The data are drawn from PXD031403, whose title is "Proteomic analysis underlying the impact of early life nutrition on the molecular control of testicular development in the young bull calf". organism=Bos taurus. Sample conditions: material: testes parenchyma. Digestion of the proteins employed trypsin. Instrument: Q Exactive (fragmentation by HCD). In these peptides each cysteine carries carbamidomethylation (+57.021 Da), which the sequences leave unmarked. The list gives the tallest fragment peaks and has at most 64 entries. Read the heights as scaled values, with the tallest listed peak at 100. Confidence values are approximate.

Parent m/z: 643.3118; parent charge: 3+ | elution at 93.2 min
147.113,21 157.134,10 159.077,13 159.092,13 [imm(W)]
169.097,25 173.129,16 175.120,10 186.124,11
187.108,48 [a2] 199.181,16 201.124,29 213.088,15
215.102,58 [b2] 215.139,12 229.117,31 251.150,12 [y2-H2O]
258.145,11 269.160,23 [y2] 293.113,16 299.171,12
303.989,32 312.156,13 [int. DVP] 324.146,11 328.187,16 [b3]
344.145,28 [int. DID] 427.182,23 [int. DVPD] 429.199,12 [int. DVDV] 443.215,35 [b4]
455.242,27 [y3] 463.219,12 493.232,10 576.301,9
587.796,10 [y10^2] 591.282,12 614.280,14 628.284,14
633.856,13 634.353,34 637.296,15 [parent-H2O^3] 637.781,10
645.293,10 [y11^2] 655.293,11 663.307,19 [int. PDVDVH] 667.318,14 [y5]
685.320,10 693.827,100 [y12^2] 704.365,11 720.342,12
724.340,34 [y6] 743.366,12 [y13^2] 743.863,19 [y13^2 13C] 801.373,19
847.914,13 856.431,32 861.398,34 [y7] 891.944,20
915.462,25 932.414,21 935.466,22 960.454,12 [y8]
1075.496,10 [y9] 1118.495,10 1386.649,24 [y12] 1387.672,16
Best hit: VDIDVPDVDVHGPDWHL
Est. probability: 99%
Elemental formula: C87H126N22O28 | Precursor error: +1.2 ppm | Explained intensity: 49% | From protein: AHNAK nucleoprotein (AHNAK, A0A3Q1NE82) | Organism: Bos taurus | Residues the ladder does not order: V1-D2, P13-D14, H16-L17